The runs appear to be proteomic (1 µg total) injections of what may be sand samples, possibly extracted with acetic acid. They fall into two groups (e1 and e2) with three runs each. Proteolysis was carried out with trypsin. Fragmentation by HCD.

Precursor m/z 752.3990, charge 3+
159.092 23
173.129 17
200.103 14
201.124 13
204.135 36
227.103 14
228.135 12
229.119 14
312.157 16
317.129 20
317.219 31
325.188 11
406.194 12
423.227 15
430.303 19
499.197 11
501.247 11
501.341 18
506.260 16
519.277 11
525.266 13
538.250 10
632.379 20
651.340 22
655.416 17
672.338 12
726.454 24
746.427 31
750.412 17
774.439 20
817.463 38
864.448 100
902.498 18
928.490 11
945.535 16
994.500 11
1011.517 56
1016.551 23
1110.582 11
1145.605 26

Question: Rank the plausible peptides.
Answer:
* LPEPVDVNFVEAQANMALLGK (confidence 0.99)

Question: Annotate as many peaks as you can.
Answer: 200.103 [int. AQ], 201.124 [int. VE-CO], 204.135 [y2], 227.103 [int. PE], 229.119 [int. VE], 312.157 [int. PVD], 317.129 [int. ANM], 317.219 [y3], 423.227 [int. PEPV], 430.303 [y4], 501.341 [y5], 525.266 [int. PVDVN], 538.250 [int. PEPVD], 632.379 [y6], 651.340 [b6], 672.338 [int. PVDVNF], 746.427 [y7], 750.412 [b7], 817.463 [y8], 864.448 [b8], 928.490 [y9-NH3], 945.535 [y9], 994.500 [b9-NH3], 1011.517 [b9], 1016.551 [y10], 1110.582 [b10], 1145.605 [y11]

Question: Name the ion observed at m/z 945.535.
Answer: The peak at m/z 945.535 is assigned to y9, which represents the last 9 residues (QANMALLGK), charge 1+.

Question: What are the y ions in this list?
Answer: y2, y3, y4, y5, y6, y7, y8, y9, y10 and y11.

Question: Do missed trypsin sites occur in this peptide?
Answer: Zero.